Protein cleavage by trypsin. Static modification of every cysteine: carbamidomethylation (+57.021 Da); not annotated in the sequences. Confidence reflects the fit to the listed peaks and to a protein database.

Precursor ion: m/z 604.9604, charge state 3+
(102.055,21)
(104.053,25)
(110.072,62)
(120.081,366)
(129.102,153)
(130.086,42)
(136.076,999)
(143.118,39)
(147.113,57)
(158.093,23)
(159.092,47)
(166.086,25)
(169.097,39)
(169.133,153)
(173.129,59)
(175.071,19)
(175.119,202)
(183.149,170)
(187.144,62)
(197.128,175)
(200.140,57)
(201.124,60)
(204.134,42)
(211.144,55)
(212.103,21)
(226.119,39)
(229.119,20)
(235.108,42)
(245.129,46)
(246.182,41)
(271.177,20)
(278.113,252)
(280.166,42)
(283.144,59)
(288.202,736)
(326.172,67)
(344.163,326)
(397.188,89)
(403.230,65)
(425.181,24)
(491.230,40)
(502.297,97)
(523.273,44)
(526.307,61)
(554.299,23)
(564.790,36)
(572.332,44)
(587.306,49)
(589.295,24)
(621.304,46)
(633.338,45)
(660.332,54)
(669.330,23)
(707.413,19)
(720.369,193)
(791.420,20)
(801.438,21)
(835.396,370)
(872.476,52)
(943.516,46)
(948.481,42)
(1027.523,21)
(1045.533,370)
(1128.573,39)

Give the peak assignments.
imm M = 104.053, imm F = 120.081, imm Y = 136.076, y1-NH3 = 158.093, internal-PV-CO = 169.133, y1 = 175.119, internal-PI-CO = 183.149, internal-PV = 197.128, internal-ID-CO = 201.124, internal-PI = 211.144, internal-ID = 229.119, internal-FP = 245.129, y2-NH3 = 271.177, b3 = 278.113, y2 = 288.202, internal-PID = 326.172, internal-PVM(+15.99) = 344.163, a4 = 397.188, y3 = 403.230, b4 = 425.181, internal-FPVM(+15.99) = 491.230, y4 = 502.297, y9(2+) = 523.273, internal-PVM(+15.99)PI = 554.299, b6 = 621.304, y5 = 633.338, internal-PVM(+15.99)PID = 669.330, y6 = 720.369, y7 = 835.396, y8 = 948.481, y9-H2O = 1027.523, y9 = 1045.533, y10-CH4SO = 1128.573

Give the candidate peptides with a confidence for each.
GGYFPVM(+15.99)PIDSMVDLR (0.99)

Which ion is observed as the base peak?
The annotation at m/z 136.076 is imm Y, which stands for the immonium ion of tyrosine.